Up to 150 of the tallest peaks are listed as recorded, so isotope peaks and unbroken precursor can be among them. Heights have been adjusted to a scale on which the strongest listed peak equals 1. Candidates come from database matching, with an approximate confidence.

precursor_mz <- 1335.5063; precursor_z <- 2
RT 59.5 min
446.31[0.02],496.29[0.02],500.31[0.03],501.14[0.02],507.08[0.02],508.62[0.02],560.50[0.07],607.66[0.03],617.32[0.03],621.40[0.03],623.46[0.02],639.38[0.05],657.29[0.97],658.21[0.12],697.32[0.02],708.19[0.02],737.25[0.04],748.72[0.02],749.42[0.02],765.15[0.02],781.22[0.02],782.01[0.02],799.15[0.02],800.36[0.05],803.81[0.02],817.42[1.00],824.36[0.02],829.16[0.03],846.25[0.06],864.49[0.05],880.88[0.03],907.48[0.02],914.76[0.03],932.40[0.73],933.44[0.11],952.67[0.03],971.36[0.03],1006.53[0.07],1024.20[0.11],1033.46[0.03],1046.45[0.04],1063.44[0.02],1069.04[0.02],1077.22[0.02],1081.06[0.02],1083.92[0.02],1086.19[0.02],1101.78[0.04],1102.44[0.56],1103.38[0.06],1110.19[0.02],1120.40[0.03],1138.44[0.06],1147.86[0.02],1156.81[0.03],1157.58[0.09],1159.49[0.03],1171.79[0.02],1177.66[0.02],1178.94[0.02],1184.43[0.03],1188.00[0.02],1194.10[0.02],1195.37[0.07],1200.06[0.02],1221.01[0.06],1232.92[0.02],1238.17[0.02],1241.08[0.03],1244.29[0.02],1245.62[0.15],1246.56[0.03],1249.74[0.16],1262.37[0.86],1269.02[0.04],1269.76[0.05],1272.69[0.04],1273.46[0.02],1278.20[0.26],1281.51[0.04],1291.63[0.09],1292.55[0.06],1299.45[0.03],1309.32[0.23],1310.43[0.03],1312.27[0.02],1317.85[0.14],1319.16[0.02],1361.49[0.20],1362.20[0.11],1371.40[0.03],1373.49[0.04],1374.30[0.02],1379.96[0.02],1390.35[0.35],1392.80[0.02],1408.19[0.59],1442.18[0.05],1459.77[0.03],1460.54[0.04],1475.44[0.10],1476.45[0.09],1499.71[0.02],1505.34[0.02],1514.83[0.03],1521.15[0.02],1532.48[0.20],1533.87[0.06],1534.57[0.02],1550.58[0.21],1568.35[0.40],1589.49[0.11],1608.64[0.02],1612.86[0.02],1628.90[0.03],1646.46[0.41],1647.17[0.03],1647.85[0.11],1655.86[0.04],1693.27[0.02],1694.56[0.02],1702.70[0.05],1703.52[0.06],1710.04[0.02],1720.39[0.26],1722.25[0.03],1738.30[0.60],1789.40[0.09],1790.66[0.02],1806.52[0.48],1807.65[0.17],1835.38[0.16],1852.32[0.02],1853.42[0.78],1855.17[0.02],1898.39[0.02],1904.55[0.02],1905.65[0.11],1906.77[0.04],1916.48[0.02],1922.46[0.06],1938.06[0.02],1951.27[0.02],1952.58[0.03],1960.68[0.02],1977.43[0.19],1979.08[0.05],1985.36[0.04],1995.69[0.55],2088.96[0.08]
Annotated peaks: 657.29: y5, 817.42: y6 +C[Carbamidomethyl], 932.40: y7 +D, 1102.44: y9 +GI, 1262.37: y10 +C[Carbamidomethyl], 1361.49: y11 +V, 1475.44: y12 +N, 1532.48: y13 +G, 1589.49: y14 +G, 1646.46: y15 +G, 1806.52: y16 +C[Carbamidomethyl], 1905.65: y17 +V, 1249.74: y22(2+), 1278.20: y23(2+) +G, 765.15: b7, 1024.20: b9 +VC[Carbamidomethyl], 1195.37: b12 +GGG, 1309.32: b13 +N, 1408.19: b14 +V, 1568.35: b15 +C[Carbamidomethyl], 1738.30: b17 +GI, 1853.42: b18 +D, 799.15: y6-H2O, 846.25: b8-H2O, 1390.35: b14-H2O, 1550.58: b15-H2O, 1720.39: b17-H2O, 1835.38: b18-H2O, 1995.69: b19-H2O, 658.21: y5 isotope, 933.44: y7 isotope, 1103.38: y9 isotope, 1310.43: b13 isotope, 1476.45: y12 isotope, 1807.65: y16 isotope, 1906.77: y17 isotope
Hits: {"N[Deamidated]GGQC[Carbamidomethyl]SC[Carbamidomethyl]VC[Carbamidomethyl]GGGNVC[Carbamidomethyl]GIDC[Carbamidomethyl]PPQC[Carbamidomethyl]R": "confident"}
PTMs: deamidation on N1, carbamidomethylation on C5, carbamidomethylation on C7, carbamidomethylation on C9, carbamidomethylation on C15, carbamidomethylation on C19 and carbamidomethylation on C23
Mass error: +0.5 ppm
Protein's organism: Nephila pilipes

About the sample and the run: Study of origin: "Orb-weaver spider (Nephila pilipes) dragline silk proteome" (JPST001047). The sample derives from Nephila pilipes. The sample: material: dragline silk. Peptides were produced with trypsin as the protease. The instrument in this experiment was LTQ Orbitrap. Low-resolution MS/MS; allow 0.5 m/z on fragment masses.